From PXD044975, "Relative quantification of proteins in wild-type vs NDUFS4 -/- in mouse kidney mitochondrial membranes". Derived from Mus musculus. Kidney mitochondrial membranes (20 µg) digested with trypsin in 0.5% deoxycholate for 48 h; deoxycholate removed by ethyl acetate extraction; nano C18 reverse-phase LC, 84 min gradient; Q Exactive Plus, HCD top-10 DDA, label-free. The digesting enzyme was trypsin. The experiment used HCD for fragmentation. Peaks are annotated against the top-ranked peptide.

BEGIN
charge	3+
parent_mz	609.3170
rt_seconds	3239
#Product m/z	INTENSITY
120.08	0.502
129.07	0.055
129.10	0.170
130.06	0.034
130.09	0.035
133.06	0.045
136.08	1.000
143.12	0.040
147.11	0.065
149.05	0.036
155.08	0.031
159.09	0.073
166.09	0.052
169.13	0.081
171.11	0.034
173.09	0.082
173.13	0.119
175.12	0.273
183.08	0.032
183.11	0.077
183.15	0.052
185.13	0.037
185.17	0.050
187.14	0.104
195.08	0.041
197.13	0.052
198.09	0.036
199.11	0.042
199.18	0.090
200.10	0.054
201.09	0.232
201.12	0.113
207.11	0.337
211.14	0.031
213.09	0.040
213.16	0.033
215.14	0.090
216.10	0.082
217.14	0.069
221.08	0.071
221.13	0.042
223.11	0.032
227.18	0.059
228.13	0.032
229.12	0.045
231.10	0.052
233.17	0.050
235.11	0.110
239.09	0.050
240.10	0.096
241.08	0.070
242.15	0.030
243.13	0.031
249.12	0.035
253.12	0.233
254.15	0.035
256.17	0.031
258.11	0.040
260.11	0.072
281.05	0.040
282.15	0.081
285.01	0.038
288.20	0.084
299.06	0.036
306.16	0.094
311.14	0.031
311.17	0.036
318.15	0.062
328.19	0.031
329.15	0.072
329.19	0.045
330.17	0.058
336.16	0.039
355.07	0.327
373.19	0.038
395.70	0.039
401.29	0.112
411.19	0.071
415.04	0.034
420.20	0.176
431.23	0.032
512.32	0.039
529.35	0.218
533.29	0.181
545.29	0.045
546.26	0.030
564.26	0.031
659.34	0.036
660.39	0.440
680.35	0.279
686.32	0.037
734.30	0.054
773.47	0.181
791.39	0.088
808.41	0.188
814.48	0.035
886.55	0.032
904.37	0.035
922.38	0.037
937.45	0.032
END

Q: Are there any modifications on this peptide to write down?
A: None to report.

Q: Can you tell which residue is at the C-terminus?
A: Arginine, written R.

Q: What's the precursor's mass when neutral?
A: Mass (neutral) 1824.929 Da, computed as (m/z − 1.00728) × 3.

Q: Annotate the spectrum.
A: y(1) +R = 175.12, y(2) +L = 288.20, y(3) +L = 401.29, y(4) +Q = 529.35, y(5) +M = 660.39, y(6) +I = 773.47, y(7) +L = 886.55, y(4)-NH3 = 512.32, b(2)-H2O = 241.08, b(6)-H2O = 734.30, b(8)-H2O = 922.38, a(2) = 231.10, internal-IMQ = 373.19, immonium Y = 136.08

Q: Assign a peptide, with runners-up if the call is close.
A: EESYKDSTLIMQLLR (almost certain)

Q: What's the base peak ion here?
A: m/z 136.08 is assigned as immonium Y, that is, the immonium ion of tyrosine.

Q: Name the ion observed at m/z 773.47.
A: At m/z 773.47: y(6), corresponding to the last 6 residues (IMQLLR), charge 1+.